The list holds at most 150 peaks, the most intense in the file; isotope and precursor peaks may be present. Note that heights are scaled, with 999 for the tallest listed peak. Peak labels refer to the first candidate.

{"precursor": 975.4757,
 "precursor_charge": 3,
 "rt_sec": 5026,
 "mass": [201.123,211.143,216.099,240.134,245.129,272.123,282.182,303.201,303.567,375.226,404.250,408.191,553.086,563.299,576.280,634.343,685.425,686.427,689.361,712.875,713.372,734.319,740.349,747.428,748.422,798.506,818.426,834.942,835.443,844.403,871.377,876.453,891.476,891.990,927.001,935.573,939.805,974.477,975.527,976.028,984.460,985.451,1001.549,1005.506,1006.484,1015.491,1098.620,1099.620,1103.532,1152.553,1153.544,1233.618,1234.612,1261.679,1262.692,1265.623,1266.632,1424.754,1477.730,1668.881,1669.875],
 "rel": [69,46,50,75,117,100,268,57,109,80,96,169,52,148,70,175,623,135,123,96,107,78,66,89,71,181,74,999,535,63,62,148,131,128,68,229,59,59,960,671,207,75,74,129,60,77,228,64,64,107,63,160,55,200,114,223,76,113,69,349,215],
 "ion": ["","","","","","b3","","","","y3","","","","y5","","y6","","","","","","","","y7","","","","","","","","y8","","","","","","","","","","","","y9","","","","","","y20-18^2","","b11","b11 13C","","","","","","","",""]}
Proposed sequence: AAEMLSQLELFSQNEDLEEIASTDLK (prob. 90%)
Mods: none | Formula: C125H202N30O48S | Calculated monoisotopic mass: 2923.4008 Da | Precursor mass error: +1.5 ppm | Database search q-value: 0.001 | Organism: Bos taurus | Order not shown by the fragments: A1-E3, M4-F11, S12-L17, S22-T23, D24-K26

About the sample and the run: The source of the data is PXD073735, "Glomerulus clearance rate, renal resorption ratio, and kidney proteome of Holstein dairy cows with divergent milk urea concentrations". organism=Bos taurus. Experimental condition: strain: German Holstein; material: kidney cortex and medulla; medium: total mixed ration, 15% crude protein. Peptides were generated by digestion with trypsin. Mass spectrometer used: Q Exactive HF.